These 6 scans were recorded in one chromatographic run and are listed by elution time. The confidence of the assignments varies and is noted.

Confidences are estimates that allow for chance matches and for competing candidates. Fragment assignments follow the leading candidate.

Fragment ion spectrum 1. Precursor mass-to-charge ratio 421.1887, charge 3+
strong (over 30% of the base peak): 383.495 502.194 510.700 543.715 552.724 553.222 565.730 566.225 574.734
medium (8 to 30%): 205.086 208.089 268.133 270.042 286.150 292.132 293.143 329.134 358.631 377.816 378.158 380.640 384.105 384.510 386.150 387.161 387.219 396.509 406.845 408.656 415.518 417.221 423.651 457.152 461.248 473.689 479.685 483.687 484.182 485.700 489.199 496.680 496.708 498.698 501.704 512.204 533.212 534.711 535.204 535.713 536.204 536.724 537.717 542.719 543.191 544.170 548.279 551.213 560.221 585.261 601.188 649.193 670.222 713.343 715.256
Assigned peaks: none made
Potential peptides: none found

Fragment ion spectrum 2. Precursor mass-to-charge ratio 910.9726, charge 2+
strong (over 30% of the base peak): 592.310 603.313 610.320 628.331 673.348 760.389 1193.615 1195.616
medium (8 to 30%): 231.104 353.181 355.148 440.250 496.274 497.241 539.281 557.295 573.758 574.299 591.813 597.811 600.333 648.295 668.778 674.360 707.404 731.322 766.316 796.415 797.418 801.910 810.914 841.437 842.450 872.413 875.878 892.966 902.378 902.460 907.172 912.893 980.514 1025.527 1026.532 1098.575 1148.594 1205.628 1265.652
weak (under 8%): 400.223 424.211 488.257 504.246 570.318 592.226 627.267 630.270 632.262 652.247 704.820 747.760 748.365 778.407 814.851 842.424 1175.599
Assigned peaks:
mz,ion
673.348,y6
841.437,y8
1025.527,y10
1193.615,y12
760.389,y16^2
810.914,y17^2
557.295,b6
628.331,b7
796.415,b9
980.514,b11
1148.594,b13
1175.599,y12-18
801.910,y17-18^2
539.281,b6-18
610.320,b7-18
778.407,b9-18
600.333,a7
902.460,prec-17^2
353.181,int(PAPS)
1026.532,y10+i
Potential peptides:
- LSTPSAAPAPSPAPAQETK | fairly confident

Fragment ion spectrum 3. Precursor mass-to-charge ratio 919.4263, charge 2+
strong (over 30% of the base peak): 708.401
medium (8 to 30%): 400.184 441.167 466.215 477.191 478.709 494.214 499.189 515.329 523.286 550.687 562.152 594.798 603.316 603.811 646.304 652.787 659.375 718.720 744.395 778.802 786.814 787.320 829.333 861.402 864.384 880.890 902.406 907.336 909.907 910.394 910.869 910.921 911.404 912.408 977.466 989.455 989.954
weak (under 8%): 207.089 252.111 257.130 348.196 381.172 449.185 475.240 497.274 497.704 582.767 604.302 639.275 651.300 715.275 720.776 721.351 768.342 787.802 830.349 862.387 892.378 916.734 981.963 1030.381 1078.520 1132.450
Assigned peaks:
mz,ion
475.240,y3
646.304,y5
861.402,y7
252.111,b2
494.214,b4
864.384,b7
977.466,b8
1078.520,b9
477.191,b4-17
910.921,prec-17^2
Potential peptides:
- HNQNPSWLTNGNWNR | confident

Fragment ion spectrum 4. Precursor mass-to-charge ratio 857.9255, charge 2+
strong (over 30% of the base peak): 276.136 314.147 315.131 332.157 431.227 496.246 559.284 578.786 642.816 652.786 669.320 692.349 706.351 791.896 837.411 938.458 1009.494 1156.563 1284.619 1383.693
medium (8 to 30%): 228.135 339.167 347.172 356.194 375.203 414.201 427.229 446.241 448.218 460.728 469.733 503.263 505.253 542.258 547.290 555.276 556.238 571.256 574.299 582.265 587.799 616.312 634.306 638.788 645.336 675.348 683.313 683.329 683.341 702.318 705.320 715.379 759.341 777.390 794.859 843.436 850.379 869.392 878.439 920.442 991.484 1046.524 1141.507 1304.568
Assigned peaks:
mz,ion
332.157,y3
431.227,y4
559.284,y5
706.351,y6
777.390,y7
878.439,y8
1046.524,y10
555.276,b5
669.320,b6
837.411,b8
938.458,b9
1009.494,b10
1156.563,b11
1284.619,b12
1383.693,b13
314.147,y3-18
315.131,y3-17
414.201,y4-17
542.258,y5-17
920.442,b9-18
991.484,b10-18
228.135,int(QV)
276.136,int(FQ)
347.172,int(AFQ)
356.194,int(QVQ)
375.203,int(FQV)
427.229,int(QVQA)
446.241,int(AFQV)
448.218,int(TAFQ)
503.263,int(FQVQ)
556.238,int(PQSEN)
616.312,int(PATAFQ)
Potential peptides:
- IPQSENPATAFQVQAN | confident

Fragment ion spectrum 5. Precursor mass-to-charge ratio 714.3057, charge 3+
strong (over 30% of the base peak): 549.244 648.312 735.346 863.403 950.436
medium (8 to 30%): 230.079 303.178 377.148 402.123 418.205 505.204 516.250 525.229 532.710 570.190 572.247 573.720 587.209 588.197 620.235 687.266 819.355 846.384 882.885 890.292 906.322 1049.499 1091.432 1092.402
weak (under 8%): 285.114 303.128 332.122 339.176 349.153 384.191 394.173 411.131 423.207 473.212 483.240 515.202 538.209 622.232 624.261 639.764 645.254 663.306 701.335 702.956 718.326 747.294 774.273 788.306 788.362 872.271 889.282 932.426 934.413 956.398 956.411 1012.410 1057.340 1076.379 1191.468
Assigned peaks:
mz,ion
303.178,y2
418.205,y3
549.244,y4
648.312,y5
735.346,y6
863.403,y7
950.436,y8
1049.499,y9
882.885,y15^2
956.411,y16^2
230.079,b2
377.148,b3
505.204,b4
620.235,b5
906.322,b8
1092.402,b9
1191.468,b10
718.326,y6-17
846.384,y7-17
932.426,y8-18
516.250,y9-18^2
774.273,b7-18
349.153,a3
303.128,int(SQS)
402.123,int(DN[Deamidated]GN)
Potential peptides:
- DNFQDN[Deamidated]GNWVSQSVMDQR | leaning
- DNFQDNGN[Deamidated]WVSQSVMDQR | doubtful

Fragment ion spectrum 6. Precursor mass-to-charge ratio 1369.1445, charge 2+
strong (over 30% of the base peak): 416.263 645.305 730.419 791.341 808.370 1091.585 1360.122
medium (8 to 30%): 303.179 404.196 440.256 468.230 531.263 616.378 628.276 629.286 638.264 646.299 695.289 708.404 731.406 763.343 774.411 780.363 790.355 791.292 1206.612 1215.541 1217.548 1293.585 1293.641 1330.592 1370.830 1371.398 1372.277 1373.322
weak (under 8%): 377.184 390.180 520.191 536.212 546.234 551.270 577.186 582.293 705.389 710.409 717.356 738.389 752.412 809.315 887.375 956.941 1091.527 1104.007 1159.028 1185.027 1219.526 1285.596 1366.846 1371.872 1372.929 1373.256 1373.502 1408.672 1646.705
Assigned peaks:
mz,ion
303.179,y2
416.263,y3
616.378,y5
730.419,y6
1091.585,y9
1206.612,y10
1293.641,y11
1408.672,y12
1104.007,y18^2
531.263,b5
645.305,b6
808.370,b7
1215.541,b10
1646.705,b14
956.941,y16-17^2
628.276,b6-17
790.355,b7-18
791.341,b7-17
1360.122,prec-18^2
377.184,int(VNY)
Potential peptides:
- IGTC[Carbamidomethyl]VNYPFYNN[Deamidated]SDPTYNSILQR | leaning
- IGTC[Carbamidomethyl]VNYPFYNNSDPTYNSILQR at M+1 | doubtful

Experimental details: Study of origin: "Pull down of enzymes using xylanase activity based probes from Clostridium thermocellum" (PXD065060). The biological source of the sample is Acetivibrio thermocellus DSM 2360. Activity-based probe pull-down of xylanases from Clostridium thermocellum secretome grown on cellobiose. Secretomes were reacted with biotinylated probes 1-6-Bio or DMSO control, enriched on streptavidin beads and analysed by quantitative proteomics. Experimental condition: strain: DSM 2360; material: secretome; medium: MTC medium with cellobiose. The digest was prepared with trypsin. Data acquired on timsTOF HT.